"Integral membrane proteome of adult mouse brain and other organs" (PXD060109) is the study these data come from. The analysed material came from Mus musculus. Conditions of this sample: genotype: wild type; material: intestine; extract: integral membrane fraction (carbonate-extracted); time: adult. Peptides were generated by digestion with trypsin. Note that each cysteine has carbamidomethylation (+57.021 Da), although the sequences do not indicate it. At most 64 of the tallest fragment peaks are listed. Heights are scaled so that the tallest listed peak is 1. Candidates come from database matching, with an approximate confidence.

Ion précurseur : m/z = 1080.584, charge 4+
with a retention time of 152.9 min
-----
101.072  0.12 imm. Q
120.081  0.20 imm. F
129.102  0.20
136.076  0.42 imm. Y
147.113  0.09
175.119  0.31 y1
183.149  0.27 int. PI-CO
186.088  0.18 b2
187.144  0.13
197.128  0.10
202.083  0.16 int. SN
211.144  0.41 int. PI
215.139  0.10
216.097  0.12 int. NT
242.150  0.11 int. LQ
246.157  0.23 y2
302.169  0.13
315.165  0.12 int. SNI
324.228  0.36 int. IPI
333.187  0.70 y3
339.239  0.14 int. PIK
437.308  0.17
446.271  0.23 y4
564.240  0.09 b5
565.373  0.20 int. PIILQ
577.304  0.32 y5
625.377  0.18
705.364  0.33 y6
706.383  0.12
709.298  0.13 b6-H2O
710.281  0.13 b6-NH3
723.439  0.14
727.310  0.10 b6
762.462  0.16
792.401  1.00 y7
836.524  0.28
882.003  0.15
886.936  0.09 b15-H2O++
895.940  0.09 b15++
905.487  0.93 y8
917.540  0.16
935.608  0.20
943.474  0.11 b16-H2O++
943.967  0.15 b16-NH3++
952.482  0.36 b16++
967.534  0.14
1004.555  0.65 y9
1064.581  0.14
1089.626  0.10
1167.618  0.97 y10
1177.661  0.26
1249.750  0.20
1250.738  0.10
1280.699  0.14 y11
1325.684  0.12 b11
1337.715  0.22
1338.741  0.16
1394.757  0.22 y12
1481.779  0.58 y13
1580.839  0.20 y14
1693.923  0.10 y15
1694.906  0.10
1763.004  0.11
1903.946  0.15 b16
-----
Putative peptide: GQYNTYPIKLFYTSNIPIILQSALVSNLYVISQMLSAR (0.99)
Modified residues: none | Calculated mass: 4318.3076 Da | Explained intensity: 74% | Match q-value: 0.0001 | Protein match: Protein transport protein Sec61 subunit alpha isoform 1 (Sec61a1, P61620) | Organism: Mus musculus | Neutral mass: 4318.307 Da